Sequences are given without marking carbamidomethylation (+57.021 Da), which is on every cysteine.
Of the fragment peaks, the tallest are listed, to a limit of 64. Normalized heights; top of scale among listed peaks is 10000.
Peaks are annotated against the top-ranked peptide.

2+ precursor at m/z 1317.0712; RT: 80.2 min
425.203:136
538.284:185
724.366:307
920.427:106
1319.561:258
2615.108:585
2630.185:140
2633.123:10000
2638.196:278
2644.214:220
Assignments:
m/z 425.203: y3 +DYK
m/z 538.284: y4 +L
m/z 724.366: y5 +W
m/z 920.427: b8
m/z 2633.123: precursor
Possible peptides:
#1 LTLDDAYQENCDEDNLWLDYK (prob. 60%)
#2 something unlisted (prob. 40%)

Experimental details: Enzymatic digestion was performed using trypsin. The mass spectrometer used for acquisition was timsTOF Pro.